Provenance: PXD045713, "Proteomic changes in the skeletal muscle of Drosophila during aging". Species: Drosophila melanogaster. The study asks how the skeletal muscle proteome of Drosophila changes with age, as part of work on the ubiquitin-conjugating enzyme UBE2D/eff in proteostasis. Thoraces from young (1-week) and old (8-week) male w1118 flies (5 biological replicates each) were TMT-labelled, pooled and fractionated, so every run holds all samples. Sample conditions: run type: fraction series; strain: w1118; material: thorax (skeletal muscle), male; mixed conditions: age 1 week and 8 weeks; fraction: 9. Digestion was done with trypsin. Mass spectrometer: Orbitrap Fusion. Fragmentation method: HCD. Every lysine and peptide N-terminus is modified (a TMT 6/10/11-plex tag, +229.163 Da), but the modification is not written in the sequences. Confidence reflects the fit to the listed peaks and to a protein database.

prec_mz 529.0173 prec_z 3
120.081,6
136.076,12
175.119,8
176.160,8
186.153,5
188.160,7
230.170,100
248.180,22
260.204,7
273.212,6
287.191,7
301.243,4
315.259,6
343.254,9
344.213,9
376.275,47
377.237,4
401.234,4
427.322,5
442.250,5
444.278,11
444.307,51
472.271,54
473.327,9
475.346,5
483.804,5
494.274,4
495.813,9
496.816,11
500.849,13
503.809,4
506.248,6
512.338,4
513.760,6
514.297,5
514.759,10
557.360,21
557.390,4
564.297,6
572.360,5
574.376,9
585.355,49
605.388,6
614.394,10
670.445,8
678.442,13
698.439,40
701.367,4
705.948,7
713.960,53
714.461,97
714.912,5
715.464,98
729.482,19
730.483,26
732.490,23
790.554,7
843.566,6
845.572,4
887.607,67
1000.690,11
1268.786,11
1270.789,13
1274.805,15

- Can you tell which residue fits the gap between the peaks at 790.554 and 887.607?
  That is a gap of 97.053, so it matches proline (P) (residue mass 97.053).

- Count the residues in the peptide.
  It has 9 residues.

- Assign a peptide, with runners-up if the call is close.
  - GGQILPGKK (confidence 0.99)

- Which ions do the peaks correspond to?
  230.170 (whole tag); 287.191 (b1); 344.213 (b2); 376.275 (y1); 444.278 (a3); 444.307 (y4++); 472.271 (b3); 500.849 (y5++); 512.338 (int(PGK)); 557.360 (a4); 557.390 (y6++); 585.355 (b4); 605.388 (b8++); 670.445 (a5); 698.439 (b5); 790.554 (y3); 887.607 (y4); 1000.690 (y5)

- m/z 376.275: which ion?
  Peak at m/z 376.275, assigned y1: the last residue (K), charge 1+.